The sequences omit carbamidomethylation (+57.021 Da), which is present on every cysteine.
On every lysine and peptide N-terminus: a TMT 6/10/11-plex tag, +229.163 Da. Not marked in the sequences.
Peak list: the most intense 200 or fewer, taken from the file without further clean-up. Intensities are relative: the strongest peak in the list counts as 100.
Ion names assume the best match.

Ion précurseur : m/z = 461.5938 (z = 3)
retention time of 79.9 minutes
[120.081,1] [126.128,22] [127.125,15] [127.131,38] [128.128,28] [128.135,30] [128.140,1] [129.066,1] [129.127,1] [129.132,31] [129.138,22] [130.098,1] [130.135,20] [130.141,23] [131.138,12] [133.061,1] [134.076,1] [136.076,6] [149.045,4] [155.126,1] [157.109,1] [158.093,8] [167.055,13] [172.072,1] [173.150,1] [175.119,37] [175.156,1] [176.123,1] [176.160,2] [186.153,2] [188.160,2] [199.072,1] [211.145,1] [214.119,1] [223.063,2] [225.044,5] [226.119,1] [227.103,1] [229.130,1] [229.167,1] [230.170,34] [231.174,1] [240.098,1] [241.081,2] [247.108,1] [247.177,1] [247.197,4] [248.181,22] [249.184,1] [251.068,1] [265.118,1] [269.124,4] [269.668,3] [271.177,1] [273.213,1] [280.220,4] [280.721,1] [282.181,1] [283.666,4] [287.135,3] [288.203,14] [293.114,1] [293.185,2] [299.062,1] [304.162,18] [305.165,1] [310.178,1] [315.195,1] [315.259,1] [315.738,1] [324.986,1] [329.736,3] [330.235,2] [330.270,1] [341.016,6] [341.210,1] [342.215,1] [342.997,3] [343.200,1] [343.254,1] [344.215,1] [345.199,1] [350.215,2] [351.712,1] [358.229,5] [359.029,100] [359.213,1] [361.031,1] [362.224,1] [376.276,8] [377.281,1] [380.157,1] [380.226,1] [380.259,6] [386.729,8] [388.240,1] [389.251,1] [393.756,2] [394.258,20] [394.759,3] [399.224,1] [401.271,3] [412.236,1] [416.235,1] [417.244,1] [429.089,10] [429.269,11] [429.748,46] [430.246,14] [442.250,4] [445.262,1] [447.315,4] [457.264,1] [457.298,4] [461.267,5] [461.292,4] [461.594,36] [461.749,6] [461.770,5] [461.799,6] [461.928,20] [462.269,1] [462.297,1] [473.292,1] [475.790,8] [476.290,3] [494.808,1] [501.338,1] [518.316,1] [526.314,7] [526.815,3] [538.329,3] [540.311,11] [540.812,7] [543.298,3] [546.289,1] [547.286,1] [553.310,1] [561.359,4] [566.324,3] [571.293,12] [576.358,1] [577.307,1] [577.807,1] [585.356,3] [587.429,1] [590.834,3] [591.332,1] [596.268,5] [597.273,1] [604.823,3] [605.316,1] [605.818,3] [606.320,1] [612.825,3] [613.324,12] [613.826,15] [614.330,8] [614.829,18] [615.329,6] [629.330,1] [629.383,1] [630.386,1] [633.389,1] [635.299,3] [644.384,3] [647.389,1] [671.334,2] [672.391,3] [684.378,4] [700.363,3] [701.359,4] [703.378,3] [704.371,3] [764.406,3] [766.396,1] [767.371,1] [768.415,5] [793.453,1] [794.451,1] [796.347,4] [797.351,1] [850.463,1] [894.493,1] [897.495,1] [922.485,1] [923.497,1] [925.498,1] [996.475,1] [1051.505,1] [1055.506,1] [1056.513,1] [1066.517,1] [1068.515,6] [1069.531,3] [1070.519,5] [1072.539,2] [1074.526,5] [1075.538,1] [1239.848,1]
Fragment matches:
- y1, 175.12
- y2, 304.16
- y4, 596.27
- y6, 796.35
- b1, 587.43
- b2^2, 329.74
- b3^2, 394.26
- b4^2, 475.79
- b5^2, 540.31
- y1-H2O, 157.11
- y1-NH3, 158.09
- y2-NH3, 287.14
- parent^3, 461.59
- Imm-Y, 136.08
- intact tag, 230.17
- reporter, 126.13
- reporter, 127.13
- reporter, 127.13
- reporter, 128.13
- reporter, 128.14
- reporter, 128.14
- reporter, 129.13
- reporter, 129.13
- reporter, 129.14
- reporter, 130.14
- reporter, 130.14
- reporter, 131.14
- y1 isotope, 176.12
- intact tag isotope, 231.17
- y2 isotope, 305.17
- b2^2 isotope, 330.24
- b3^2 isotope, 394.76
- b4^2 isotope, 476.29
- b5^2 isotope, 540.81
- y4 isotope, 597.27
- y6 isotope, 797.35
ID: KAEYEER
Estimated confidence: 98%
Other contenders: n/a
PTMs: only the fixed ones
Chemical formula: C55[13C]8H101N13[15N]2O19
Calculated mass: 1381.7607 Da
Intensity explained: 43%
Bond coverage: 6 of 6
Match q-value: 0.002
Precursor neutral mass: 1381.760 Da
Order taken from the database: none

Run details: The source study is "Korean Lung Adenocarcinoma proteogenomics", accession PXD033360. The sample was prepared from Homo sapiens. Digested with trypsin. The measurements used Q Exactive as the mass spectrometer and HCD for fragmentation.